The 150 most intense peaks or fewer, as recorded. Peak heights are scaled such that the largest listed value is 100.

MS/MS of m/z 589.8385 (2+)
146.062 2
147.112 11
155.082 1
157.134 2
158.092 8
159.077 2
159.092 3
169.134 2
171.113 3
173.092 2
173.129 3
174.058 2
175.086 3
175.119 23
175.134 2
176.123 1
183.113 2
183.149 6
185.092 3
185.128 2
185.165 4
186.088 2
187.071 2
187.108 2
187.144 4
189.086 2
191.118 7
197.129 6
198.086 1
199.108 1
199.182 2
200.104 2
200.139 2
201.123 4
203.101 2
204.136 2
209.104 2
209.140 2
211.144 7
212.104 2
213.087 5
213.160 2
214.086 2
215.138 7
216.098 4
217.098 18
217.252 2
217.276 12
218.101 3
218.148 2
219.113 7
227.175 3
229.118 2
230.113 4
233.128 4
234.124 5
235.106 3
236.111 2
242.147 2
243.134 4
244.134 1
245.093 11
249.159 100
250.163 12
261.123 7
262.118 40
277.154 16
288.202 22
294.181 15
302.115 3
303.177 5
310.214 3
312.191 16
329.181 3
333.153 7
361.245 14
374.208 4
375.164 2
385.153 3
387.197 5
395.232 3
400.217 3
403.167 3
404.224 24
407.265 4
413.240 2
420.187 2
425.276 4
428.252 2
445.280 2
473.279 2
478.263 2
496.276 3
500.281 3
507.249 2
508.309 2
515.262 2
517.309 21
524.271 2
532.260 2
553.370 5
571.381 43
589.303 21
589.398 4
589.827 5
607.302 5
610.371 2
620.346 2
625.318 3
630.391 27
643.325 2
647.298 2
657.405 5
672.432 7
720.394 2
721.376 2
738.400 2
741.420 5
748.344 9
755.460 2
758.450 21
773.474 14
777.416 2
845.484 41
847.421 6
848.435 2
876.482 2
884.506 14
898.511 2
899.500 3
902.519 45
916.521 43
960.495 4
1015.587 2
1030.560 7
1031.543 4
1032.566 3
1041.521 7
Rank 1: YIETTPLTIK
Confidence: 0.99
PTMs: none | Calculated monoisotopic mass: 1177.6594 Da | Bond coverage: 7 of 9 | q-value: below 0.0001 | Source protein: Zinc finger protein 638 (ZNF638, Q14966) | Position in protein: 731-740 | Protein's organism: Homo sapiens | Precursor neutral mass: 1177.662 Da
Explained peaks: a2 249.16 | y8 902.52 | y5 571.38 | b2 277.15 | internal TPL 312.19 | internal TPL-H2O 294.18 | y3 361.25 | y8-H2O 884.51 | y7 773.47 | a2 iso1 250.16 | y1 147.11 | y6 672.43 | y5-H2O 553.37 | internal PLTI 425.28 | b9 1032.57 | y9++ 508.31 | y9 1015.59 | internal TTPL 413.24 | b4 507.25 | y7-H2O 755.46

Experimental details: Source species: Homo sapiens. The study tests a T2A self-cleaving peptide and a non-cleavable mutant as matched controls for TurboID proximity labeling, so that the protein of interest is present in both experimental and control setups. It is applied to find interactors of the glucocorticoid receptor and the SARS-CoV-2 nucleocapsid and NSP7 proteins in doxycycline-inducible human cells. Sample details: material: cells; extract: streptavidin pull-down of biotinylated proteins. Digestion protease: trypsin. Instrument used: Q Exactive HF. Fragment m/z values are singly charged equivalents where a charge could be assigned, and as recorded otherwise.